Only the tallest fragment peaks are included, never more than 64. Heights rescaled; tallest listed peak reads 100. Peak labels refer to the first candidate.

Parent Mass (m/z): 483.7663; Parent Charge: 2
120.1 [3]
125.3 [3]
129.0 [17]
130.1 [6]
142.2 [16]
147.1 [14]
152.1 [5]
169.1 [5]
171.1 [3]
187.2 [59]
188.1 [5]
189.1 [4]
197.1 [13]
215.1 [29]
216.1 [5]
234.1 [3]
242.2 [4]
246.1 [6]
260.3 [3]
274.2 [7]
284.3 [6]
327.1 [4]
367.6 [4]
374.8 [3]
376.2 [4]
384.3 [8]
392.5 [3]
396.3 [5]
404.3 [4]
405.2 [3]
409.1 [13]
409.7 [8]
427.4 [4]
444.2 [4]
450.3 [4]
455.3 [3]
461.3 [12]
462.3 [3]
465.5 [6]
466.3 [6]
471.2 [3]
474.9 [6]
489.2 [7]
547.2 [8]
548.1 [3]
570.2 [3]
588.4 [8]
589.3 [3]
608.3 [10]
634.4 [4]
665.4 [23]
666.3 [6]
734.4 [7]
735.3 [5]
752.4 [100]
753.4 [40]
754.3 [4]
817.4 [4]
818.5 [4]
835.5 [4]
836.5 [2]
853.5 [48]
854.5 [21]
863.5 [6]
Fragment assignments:
- 147.1: y1
- 246.1: y2
- 404.3: y4
- 461.3: y5
- 608.3: y6
- 665.4: y7
- 752.4: y8
- 853.5: y9
- 215.1: b2
- 129.0: y1-H2O
- 734.4: y8-H2O
- 835.5: y9-H2O
- 197.1: b2-H2O
- 284.3: b3-H2O
- 187.2: a2
- 274.2: a3
- 120.1: immonium F
- 462.3: y5 M+1
- 666.3: y7 M+1
- 753.4: y8 M+1
- 854.5: y9 M+1
ID: ITSGFGGTVK, high, 99%
PTMs: none
Theoretical neutral mass: 965.5182 Da
Error: -0.2 ppm
Matched intensity: 67%
Bonds covered: 8 of 9
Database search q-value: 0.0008
Precursor neutral mass: 965.518 Da

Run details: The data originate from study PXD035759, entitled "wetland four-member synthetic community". Experimental condition: organism: Ruminiclostridium cellulolyticum + Desulfovibrio vulgaris + Methanospirillum hungatei + Methanosaeta concilii; strain: H10 + Hildenborough + JF-1 + GP6; material: cells (quad-culture cell pellet); medium: modified VM medium with 10 g/L cellulose. enzyme=trypsin. Note that the data were acquired on LTQ Orbitrap Elite with HCD fragmentation. MS2 resolution: low (0.5 m/z tolerance).